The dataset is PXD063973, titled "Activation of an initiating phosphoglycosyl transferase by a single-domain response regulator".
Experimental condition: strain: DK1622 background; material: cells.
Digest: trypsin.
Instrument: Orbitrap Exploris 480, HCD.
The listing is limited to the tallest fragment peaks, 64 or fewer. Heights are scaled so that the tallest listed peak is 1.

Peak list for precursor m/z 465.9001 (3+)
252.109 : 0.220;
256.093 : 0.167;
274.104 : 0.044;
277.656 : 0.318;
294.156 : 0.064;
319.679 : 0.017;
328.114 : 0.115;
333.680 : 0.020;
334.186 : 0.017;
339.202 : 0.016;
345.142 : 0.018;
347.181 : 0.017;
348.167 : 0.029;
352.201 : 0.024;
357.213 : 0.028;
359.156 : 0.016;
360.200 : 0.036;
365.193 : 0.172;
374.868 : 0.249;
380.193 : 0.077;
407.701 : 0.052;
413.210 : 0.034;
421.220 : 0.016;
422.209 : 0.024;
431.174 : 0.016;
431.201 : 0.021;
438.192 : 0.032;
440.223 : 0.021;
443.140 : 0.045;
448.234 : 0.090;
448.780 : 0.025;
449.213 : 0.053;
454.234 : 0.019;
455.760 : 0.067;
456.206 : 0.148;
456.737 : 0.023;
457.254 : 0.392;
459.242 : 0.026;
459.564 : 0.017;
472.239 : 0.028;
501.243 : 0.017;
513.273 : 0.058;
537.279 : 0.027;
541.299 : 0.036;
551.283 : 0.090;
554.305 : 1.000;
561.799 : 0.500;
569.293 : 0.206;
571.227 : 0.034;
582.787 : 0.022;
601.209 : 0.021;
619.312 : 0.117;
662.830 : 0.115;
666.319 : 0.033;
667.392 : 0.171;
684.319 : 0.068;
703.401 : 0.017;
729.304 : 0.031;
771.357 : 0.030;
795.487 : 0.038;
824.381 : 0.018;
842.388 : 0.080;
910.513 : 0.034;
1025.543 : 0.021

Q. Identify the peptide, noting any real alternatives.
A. ASDPDDKLPPQGR
Confidence: almost certain

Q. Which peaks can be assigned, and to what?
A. 256.09 b3-H2O, 274.10 b3, 277.66 y5^2, 328.11 DPD internal, 357.21 DKL internal, 359.16 DDK internal, 360.20 y3, 374.87 y10^3, 380.19 PPQG internal, 413.21 y11^3, 440.22 y4-NH3, 443.14 DPDD internal, 455.76 y8^2, 457.25 y4, 472.24 DDKL internal, 513.27 y9^2, 537.28 y5-NH3, 554.31 y5, 561.80 y10^2, 569.29 PDDKL internal, 582.79 b11^2, 601.21 b6, 619.31 y11^2, 662.83 y12^2, 667.39 y6, 729.30 b7, 795.49 y7, 824.38 b8-H2O, 842.39 b8, 910.51 y8, 1025.54 y9